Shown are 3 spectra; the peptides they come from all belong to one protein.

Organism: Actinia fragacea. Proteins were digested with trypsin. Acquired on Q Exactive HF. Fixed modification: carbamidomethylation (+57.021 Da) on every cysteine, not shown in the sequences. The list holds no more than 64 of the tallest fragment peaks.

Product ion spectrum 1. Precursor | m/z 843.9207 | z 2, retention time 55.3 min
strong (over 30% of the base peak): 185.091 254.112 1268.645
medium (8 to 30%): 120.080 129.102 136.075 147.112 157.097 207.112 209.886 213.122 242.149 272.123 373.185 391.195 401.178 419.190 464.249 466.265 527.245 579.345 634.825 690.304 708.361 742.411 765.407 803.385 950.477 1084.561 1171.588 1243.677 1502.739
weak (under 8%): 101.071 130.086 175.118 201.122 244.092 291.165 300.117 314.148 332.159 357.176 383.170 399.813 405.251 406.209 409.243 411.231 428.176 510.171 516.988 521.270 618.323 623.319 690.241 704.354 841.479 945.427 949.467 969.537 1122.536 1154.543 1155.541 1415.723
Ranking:
* SPSFPSDQVYIGYVK (confidence 99%)
Annotated peaks:
101.071,imm. Q
120.080,imm. F
129.102,y1-H2O
130.086,y1-NH3
136.075,imm. Y
147.112,y1
157.097,a2
185.091,b2
244.092,internal DQ
254.112,b3-H2O
272.123,b3
300.117,internal PSD
314.148,internal PSF-H2O
332.159,internal PSF
391.195,a4
401.178,b4-H2O
409.243,y3
419.190,b4
428.176,internal PSDQ
466.265,y4
527.245,internal PSDQV
579.345,y5
634.825,y11++
690.304,internal PSDQVY
708.361,y12++
742.411,y6
841.479,y7
945.427,b9
969.537,y8
1084.561,y9
1171.588,y10
1268.645,y11
1415.723,y12
1502.739,y13

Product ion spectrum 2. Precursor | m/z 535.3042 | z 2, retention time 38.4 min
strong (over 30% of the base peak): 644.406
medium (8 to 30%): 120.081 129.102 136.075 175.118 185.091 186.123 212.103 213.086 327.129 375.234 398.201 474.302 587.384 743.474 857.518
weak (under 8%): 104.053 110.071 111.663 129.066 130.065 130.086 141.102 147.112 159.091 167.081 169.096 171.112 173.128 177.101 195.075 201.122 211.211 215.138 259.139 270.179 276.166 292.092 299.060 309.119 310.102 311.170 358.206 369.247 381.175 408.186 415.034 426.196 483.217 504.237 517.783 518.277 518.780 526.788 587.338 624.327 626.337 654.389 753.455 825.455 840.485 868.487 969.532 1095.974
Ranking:
* DPNVGLVVTR (confidence 99%)
Annotated peaks:
171.112,internal GL
173.128,internal VT-CO
175.118,y1
185.091,a2
195.075,b2-H2O
201.122,internal VT
212.103,internal PN
213.086,b2
259.139,y2-NH3
270.179,internal VGL
276.166,y2
309.119,b3-H2O
310.102,b3-NH3
311.170,internal PNV
327.129,b3
358.206,y3-NH3
369.247,internal VGLV
375.234,y3
398.201,a4
408.186,b4-H2O
426.196,b4
474.302,y4
483.217,b5
526.788,p-NH3++
587.384,y5
644.406,y6
743.474,y7
840.485,y8-NH3
857.518,y8

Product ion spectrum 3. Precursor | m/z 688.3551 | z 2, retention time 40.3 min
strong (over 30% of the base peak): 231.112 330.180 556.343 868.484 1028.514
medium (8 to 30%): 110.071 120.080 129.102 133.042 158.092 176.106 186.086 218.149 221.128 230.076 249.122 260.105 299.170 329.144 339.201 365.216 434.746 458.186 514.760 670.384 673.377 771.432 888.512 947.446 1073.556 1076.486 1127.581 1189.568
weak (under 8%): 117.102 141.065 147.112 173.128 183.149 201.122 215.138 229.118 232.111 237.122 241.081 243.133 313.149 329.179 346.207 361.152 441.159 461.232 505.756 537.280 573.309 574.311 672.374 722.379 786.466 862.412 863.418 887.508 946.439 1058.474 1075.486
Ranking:
* FTVCPTNPIQAK (confidence 99%)
Annotated peaks:
120.080,imm. F
129.102,y1-H2O
133.042,imm. C(cam)
147.112,y1
201.122,y2-NH3
218.149,y2
221.128,a2
231.112,b2-H2O
232.111,internal VC-CO
249.122,b2
260.105,internal VC
313.149,internal PTN
329.179,y3-NH3
330.180,b3-H2O
339.201,internal PIQ
346.207,y3
361.152,internal TVC
434.746,y8++
505.756,y9-H2O++
514.760,y9++
556.343,y5
670.384,y6
771.432,y7
868.484,y8
1028.514,y9
1127.581,y10

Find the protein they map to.
Protocadherin-like protein (LOC116305706, A0A6P8J133, Actinia tenebrosa).